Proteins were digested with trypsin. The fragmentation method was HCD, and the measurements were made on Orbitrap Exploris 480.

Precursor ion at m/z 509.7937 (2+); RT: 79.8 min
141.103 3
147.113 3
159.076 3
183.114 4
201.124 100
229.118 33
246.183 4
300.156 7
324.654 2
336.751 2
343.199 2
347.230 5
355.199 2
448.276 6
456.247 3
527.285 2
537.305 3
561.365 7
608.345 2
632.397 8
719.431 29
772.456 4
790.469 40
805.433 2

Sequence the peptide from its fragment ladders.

Precursor m/z 509.7937, charge 2+, neutral mass 1017.573 Da.

y series from the C-terminal end, starting value H2O + H+ (19.018):
y1 147.113: +128.095 = K
y2 246.183: +99.070 = V
y3 347.230: +101.047 = T
y4 448.276: +101.046 = T
y5 561.365: +113.089 = L/I
y6 632.397: +71.032 = A
y7 719.431: +87.034 = S
y8 790.469: +71.038 = A
Spacing between the final y ion and MH+: 228.11 = maybe D + L/I, or E + V, or M + P; order not shown

b series from the N-terminal end, starting value H+ (1.007):
b2 229.118: +228.111 = maybe D + L/I, or E + V, or M + P; order not shown
b3 300.156: +71.038 = A

The steps fix (228.111 Da)ASALTTVK, where a mass stands for residues that they leave open. Each L may be isoleucine.

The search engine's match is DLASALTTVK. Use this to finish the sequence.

228.111 Da is DL, whose residues add up to 228.111.
Whole peptide: calculated 1017.571 Da, measured 1017.573.

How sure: confident, 99%
Ions assigned:
201.124,a2
790.469,y8
229.118,b2
719.431,y7
632.397,y6
561.365,y5
300.156,b3
448.276,y4
347.230,y3
772.456,y8-H2O
246.183,y2
147.113,y1
159.076,int(AS)
343.199,int(LASA)